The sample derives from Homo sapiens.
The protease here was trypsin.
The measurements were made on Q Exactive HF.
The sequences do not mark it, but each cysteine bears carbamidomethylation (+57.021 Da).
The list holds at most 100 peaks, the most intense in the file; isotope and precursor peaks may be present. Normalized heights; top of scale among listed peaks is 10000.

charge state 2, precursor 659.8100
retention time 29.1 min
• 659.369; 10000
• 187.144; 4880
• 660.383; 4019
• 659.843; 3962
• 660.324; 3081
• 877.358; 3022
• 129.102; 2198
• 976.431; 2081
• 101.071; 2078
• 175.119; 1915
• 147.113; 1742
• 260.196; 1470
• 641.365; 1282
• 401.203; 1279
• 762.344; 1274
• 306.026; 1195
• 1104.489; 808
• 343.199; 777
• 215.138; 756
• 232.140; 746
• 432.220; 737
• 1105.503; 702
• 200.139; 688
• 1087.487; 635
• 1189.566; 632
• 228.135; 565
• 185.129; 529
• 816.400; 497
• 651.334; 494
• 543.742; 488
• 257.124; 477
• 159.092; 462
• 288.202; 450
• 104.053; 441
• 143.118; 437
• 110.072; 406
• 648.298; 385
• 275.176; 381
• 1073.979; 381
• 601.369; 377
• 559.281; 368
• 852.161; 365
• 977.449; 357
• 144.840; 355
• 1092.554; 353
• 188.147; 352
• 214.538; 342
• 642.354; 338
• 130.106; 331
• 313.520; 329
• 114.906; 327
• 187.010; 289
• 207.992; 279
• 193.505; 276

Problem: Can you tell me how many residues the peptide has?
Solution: Residue count: 12.

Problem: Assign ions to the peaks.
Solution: 101.07 [Imm-Q] | 175.12 [y1] | 187.14 [a2] | 188.15 [a2 isotope] | 200.14 [internal QV-CO] | 215.14 [b2] | 228.14 [internal QV] | 232.14 [y2] | 343.20 [b3] | 432.22 [y4] | 543.74 [y10-H2O 2+] | 648.30 [y6] | 762.34 [y7] | 877.36 [y8] | 976.43 [y9] | 1087.49 [b10] | 1104.49 [y10]

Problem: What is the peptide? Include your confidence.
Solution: TIQVDNTDAEGR - 90%

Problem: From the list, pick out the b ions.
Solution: b2, b3 and b10.

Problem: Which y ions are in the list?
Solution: y1, y2, y4, y6, y7, y8, y9 and y10.